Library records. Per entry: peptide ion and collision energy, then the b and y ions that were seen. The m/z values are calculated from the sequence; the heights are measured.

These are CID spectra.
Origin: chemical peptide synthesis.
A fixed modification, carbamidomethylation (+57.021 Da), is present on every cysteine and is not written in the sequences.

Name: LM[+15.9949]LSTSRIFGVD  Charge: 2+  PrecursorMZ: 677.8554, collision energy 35
233.113 = 3 <y2>;
261.127 = 8 <b2>;
290.135 = 4 <y3>;
374.211 = 6 <b3>;
403.215 = 1 <b7(2+)>;
437.203 = 11 <y4>;
459.758 = 1 <b8(2+)>;
461.243 = 3 <b4>;
533.292 = 5 <b9(2+)>;
547.796 = 3 <y10(2+)>;
550.287 = 4 <y5>;
561.802 = 14 <b10(2+)>;
562.291 = 7 <b5>;
611.337 = 100 <b11(2+)>;
621.313 = 5 <y11(2+)>;
649.323 = 3 <b6>;
706.388 = 4 <y6>;
793.420 = 8 <y7>;
805.424 = 8 <b7>;
894.468 = 10 <y8>;
918.508 = 25 <b8>;
981.500 = 16 <y9>;
1065.576 = 27 <b9>;
1094.584 = 24 <y10>;
1122.598 = 8 <b10>

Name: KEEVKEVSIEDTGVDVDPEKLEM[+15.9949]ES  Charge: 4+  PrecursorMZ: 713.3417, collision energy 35
235.092 = 4 <y2>;
258.145 = 1 <b2>;
372.200 = 2 <b6(2+)>;
376.678 = 2 <y6(2+)>;
382.128 = 15 <y3>;
387.187 = 2 <b3>;
421.735 = 3 <b7(2+)>;
429.554 = 1 <b11(3+)>;
463.237 = 2 <b12(3+)>;
465.251 = 1 <b8(2+)>;
482.244 = 2 <b13(3+)>;
486.256 = 3 <b4>;
489.726 = 52 <y8(2+)>;
511.170 = 6 <y4>;
515.267 = 3 <b14(3+)>;
521.793 = 3 <b9(2+)>;
547.240 = 13 <y9(2+)>;
553.609 = 7 <b15(3+)>;
586.314 = 25 <b10(2+)>;
596.774 = 9 <y10(2+)>;
614.351 = 3 <b5>;
624.255 = 5 <y5>;
624.974 = 18 <b17(3+)>;
643.827 = 8 <b11(2+)>;
654.287 = 7 <y11(2+)>;
657.325 = 9 <b18(3+)>;
694.351 = 43 <b12(2+)>;
700.339 = 10 <b19(3+)>;
703.821 = 10 <y12(2+)>;
722.862 = 8 <b13(2+)>;
732.332 = 1 <y13(2+)>;
743.393 = 8 <b6>;
752.349 = 4 <y6>;
772.396 = 27 <b14(2+)>;
780.732 = 25 <b21(3+)>;
782.856 = 3 <y14(2+)>;
789.037 = 2 <y21(3+)>;
822.060 = 3 <y22(3+)>;
823.746 = 87 <b22(3+)>;
829.910 = 89 <b15(2+)>;
840.369 = 3 <y15(2+)>;
842.462 = 6 <b7>;
865.074 = 3 <y23(3+)>;
872.758 = 73 <b23(3+)>;
879.444 = 31 <b16(2+)>;
881.392 = 6 <y7>;
904.891 = 3 <y16(2+)>;
908.088 = 4 <y24(3+)>;
915.772 = 57 <b24(3+)>;
929.494 = 2 <b8>;
936.957 = 100 <b17(2+)>;
961.433 = 7 <y17(2+)>;
978.445 = 32 <y8>;
985.484 = 2 <b18(2+)>;
1004.949 = 5 <y18(2+)>;
1042.578 = 2 <b9>;
1050.005 = 9 <b19(2+)>;
1054.483 = 2 <y19(2+)>;
1093.472 = 8 <y9>;
1114.052 = 5 <b20(2+)>;
1171.620 = 3 <b10>;
1192.540 = 2 <y10>

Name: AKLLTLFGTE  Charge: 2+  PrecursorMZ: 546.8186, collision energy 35
200.139 = 8 <b2>;
249.108 = 8 <y2>;
306.130 = 18 <y3>;
313.223 = 6 <b3>;
394.257 = 3 <b7(2+)>;
422.768 = 6 <b8(2+)>;
426.307 = 74 <b4>;
453.198 = 47 <y4>;
473.292 = 20 <b9(2+)>;
511.300 = 62 <y9(2+)>;
527.355 = 43 <b5>;
566.282 = 32 <y5>;
640.439 = 53 <b6>;
667.330 = 100 <y6>;
780.414 = 16 <y7>;
787.508 = 63 <b7>;
844.529 = 9 <b8>;
893.498 = 25 <y8>;
945.577 = 24 <b9>;
1021.593 = 1 <y9>

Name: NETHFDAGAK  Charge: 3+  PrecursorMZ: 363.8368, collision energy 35
147.113 = 1 <y1>;
173.608 = 2 <y4(2+)>;
218.150 = 1 <y2>;
241.603 = 1 <b4(2+)>;
244.093 = 17 <b2>;
275.171 = 11 <y3>;
304.656 = 6 <y6(2+)>;
315.138 = 1 <b5(2+)>;
346.208 = 61 <y4>;
372.651 = 6 <b6(2+)>;
408.170 = 1 <b7(2+)>;
423.709 = 100 <y8(2+)>;
461.235 = 3 <y5>;
472.199 = 1 <b9(2+)>;
482.199 = 2 <b4>;
488.230 = 31 <y9(2+)>;
608.304 = 3 <y6>

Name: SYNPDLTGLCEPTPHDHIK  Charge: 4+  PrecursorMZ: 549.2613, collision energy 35
251.103 = 27 <b2>;
365.146 = 6 <b3>;
373.701 = 8 <y6(2+)>;
397.256 = 2 <y3>;
411.861 = 14 <y10(3+)>;
468.563 = 29 <y12(3+)>;
472.751 = 12 <y8(2+)>;
502.245 = 61 <y13(3+)>;
512.283 = 6 <y4>;
537.272 = 16 <y9(2+)>;
539.940 = 6 <y14(3+)>;
577.225 = 14 <b5>;
578.282 = 4 <y15(3+)>;
610.633 = 14 <y16(3+)>;
617.288 = 80 <y10(2+)>;
649.342 = 53 <y5>;
673.830 = 16 <y11(2+)>;
690.309 = 24 <b6>;
702.340 = 100 <y12(2+)>;
703.002 = 29 <y18(3+)>;
752.864 = 33 <y13(2+)>;
791.357 = 4 <b7>;
809.406 = 4 <y14(2+)>;
848.378 = 10 <b8>

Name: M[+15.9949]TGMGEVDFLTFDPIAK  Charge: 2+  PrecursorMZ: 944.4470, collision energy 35
306.112 = 6 <b3>;
428.287 = 64 <y4>;
437.152 = 8 <b4>;
494.174 = 2 <b5>;
526.295 = 2 <y9(2+)>;
543.314 = 34 <y5>;
623.216 = 9 <b6>;
690.382 = 37 <y6>;
697.864 = 1 <y12(2+)>;
722.285 = 11 <b7>;
726.374 = 2 <y13(2+)>;
791.430 = 100 <y7>;
820.405 = 16 <y15(2+)>;
837.312 = 19 <b8>;
870.929 = 3 <y16(2+)>;
904.514 = 57 <y8>;
984.380 = 9 <b9>;
1051.582 = 43 <y9>;
1097.464 = 22 <b10>;
1166.609 = 98 <y10>;
1198.512 = 11 <b11>;
1265.678 = 60 <y11>;
1345.580 = 12 <b12>;
1394.720 = 13 <y12>;
1451.742 = 55 <y13>;
1460.607 = 34 <b13>;
1582.782 = 10 <y14>;
1639.804 = 13 <y15>;
1670.744 = 6 <b15>;
1741.781 = 6 <b16>

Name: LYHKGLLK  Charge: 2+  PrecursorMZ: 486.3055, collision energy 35
147.113 = 3 <y1>;
260.197 = 6 <y2>;
277.155 = 10 <b2>;
300.169 = 2 <b5(2+)>;
348.232 = 100 <y6(2+)>;
373.281 = 9 <y3>;
413.253 = 9 <b7(2+)>;
414.214 = 19 <b3>;
430.302 = 60 <y4>;
542.309 = 8 <b4>;
558.397 = 21 <y5>;
599.330 = 2 <b5>;
695.456 = 62 <y6>;
712.414 = 8 <b6>;
825.498 = 25 <b7>;
858.520 = 4 <y7>

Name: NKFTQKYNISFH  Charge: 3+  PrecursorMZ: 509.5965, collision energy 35
156.077 = 6 <y1>;
243.145 = 6 <b2>;
303.145 = 2 <y2>;
374.211 = 1 <b6(2+)>;
390.177 = 19 <y3>;
390.687 = 5 <y6(2+)>;
454.735 = 4 <y7(2+)>;
455.743 = 6 <b7(2+)>;
491.261 = 10 <b4>;
503.261 = 3 <y4>;
518.764 = 2 <y8(2+)>;
569.306 = 21 <b9(2+)>;
612.822 = 2 <b10(2+)>;
617.304 = 11 <y5>;
619.320 = 4 <b5>;
642.822 = 100 <y10(2+)>;
686.356 = 11 <b11(2+)>;
706.870 = 3 <y11(2+)>;
747.415 = 5 <b6>;
780.367 = 10 <y6>;
908.462 = 3 <y7>

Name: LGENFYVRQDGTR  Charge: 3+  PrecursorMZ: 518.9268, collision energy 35
171.113 = 4 <b2>;
300.155 = 2 <b3>;
333.188 = 5 <y3>;
366.691 = 15 <y6(2+)>;
414.198 = 2 <b4>;
416.225 = 12 <y7(2+)>;
448.215 = 1 <y4>;
490.253 = 1 <b8(2+)>;
497.757 = 35 <y8(2+)>;
561.267 = 2 <b5>;
571.291 = 17 <y9(2+)>;
576.274 = 2 <y5>;
611.796 = 3 <b10(2+)>;
628.313 = 33 <y10(2+)>;
692.834 = 53 <y11(2+)>;
721.345 = 100 <y12(2+)>

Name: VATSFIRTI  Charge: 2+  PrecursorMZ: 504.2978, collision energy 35
171.113 = 18 <b2>;
233.150 = 67 <y2>;
251.671 = 1 <y4(2+)>;
272.160 = 11 <b3>;
325.205 = 2 <y5(2+)>;
359.193 = 12 <b4>;
388.227 = 8 <b7(2+)>;
389.251 = 74 <y3>;
419.245 = 57 <y7(2+)>;
438.751 = 100 <b8(2+)>;
454.764 = 7 <y8(2+)>;
619.345 = 13 <b6>;
649.403 = 29 <y5>;
736.435 = 22 <y6>;
775.446 = 50 <b7>;
837.483 = 44 <y7>;
876.494 = 25 <b8>;
908.520 = 4 <y8>

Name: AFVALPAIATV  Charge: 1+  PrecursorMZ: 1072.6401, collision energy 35
389.218 = 3 <b4>;
403.255 = 2 <y4>;
474.292 = 4 <y5>;
502.302 = 13 <b5>;
571.345 = 70 <y6>;
599.355 = 5 <b6>;
670.392 = 40 <b7>;
684.429 = 21 <y7>;
755.466 = 27 <y8>;
783.476 = 100 <b8>;
854.513 = 94 <b9>;
955.561 = 84 <b10>

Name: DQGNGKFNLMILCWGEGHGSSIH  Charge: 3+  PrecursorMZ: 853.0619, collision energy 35
269.161 = 1 <y2>;
319.156 = 2 <y6(2+)>;
347.667 = 1 <y7(2+)>;
356.193 = 3 <y3>;
412.188 = 1 <y8(2+)>;
440.699 = 3 <y9(2+)>;
443.225 = 4 <y4>;
472.179 = 3 <b5>;
487.738 = 2 <b9(2+)>;
500.246 = 9 <y5>;
533.739 = 7 <y10(2+)>;
553.258 = 7 <b10(2+)>;
600.274 = 4 <b6>;
609.800 = 8 <b11(2+)>;
613.754 = 8 <y11(2+)>;
637.305 = 7 <y6>;
666.342 = 5 <b12(2+)>;
670.296 = 15 <y12(2+)>;
694.327 = 16 <y7>;
726.838 = 7 <y13(2+)>;
746.358 = 4 <b13(2+)>;
747.342 = 4 <b7>;
792.358 = 8 <y14(2+)>;
823.369 = 13 <y8>;
839.397 = 2 <b14(2+)>;
861.385 = 2 <b8>;
867.908 = 2 <b15(2+)>;
880.391 = 37 <y9>;
905.922 = 3 <y16(2+)>;
932.429 = 2 <b16(2+)>;
960.940 = 2 <b17(2+)>;
974.469 = 10 <b9>;
979.456 = 58 <y17(2+)>;
1029.470 = 12 <b18(2+)>;
1043.504 = 3 <y18(2+)>;
1057.980 = 3 <b19(2+)>;
1066.470 = 24 <y10>;
1072.014 = 11 <y19(2+)>;
1101.496 = 9 <b20(2+)>;
1105.510 = 14 <b10>;
1129.036 = 3 <y20(2+)>;
1145.012 = 11 <b21(2+)>;
1157.546 = 53 <y21(2+)>;
1201.554 = 100 <b22(2+)>;
1218.594 = 9 <b11>;
1226.501 = 20 <y11>;
1331.678 = 8 <b12>;
1339.585 = 11 <y12>;
1452.669 = 4 <y13>;
1491.708 = 2 <b13>